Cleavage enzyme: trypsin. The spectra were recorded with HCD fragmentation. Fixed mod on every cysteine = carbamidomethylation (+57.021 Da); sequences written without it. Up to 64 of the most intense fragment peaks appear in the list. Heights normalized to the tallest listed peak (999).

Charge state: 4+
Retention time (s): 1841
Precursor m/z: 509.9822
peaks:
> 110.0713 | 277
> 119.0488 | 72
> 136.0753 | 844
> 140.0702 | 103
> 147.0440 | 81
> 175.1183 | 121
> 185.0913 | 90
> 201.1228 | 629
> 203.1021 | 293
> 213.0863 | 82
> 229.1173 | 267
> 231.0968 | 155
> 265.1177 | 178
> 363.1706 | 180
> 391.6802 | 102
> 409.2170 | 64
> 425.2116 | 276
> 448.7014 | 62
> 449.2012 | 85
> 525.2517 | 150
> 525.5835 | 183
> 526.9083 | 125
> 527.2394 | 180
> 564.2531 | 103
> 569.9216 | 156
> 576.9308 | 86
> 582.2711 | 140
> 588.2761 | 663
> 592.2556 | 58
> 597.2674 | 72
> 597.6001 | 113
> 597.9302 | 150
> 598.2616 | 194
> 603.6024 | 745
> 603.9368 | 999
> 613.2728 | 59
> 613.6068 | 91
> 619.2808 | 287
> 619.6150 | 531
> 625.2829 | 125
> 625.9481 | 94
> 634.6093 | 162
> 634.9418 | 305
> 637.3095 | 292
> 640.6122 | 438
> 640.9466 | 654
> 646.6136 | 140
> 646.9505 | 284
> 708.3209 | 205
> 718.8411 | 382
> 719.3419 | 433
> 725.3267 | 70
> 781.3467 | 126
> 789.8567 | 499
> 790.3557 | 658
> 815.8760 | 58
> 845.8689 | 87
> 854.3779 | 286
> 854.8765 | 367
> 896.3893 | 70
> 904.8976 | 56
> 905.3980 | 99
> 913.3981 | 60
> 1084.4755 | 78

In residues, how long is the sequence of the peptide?
16 residues in total.

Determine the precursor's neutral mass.
Result 2035.900 Da; calc: (m/z − 1.00728) × 4.

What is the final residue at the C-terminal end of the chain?
Arginine, written R.

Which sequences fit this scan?
VETEYARYENGHYSYR
Estimated probability: 99%

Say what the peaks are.
110.0713  H immonium
136.0753  Y immonium
175.1183  y1
201.1228  a2
203.1021  int ET-28
213.0863  int ET-18
229.1173  b2
231.0968  int ET
363.1706  y5^2
391.6802  y6^2
425.2116  y3
448.7014  y7^2
526.9083  y12^3
527.2394  y12^3 M+1
569.9216  y13^3
588.2761  y4
603.6024  y14^3
603.9368  y14^3 M+1
619.2808  b10-18^2
646.6136  y15^3
646.9505  y15^3 M+1
708.3209  y11^2
725.3267  y5
781.3467  y12-17^2
789.8567  y12^2
790.3557  y12^2 M+1
845.8689  y13-17^2
854.3779  y13^2
854.8765  y13^2 M+1
896.3893  y7
904.8976  y14^2
905.3980  y14^2 M+1

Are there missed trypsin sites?
It contains 1, located after R7.

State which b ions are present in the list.
b2.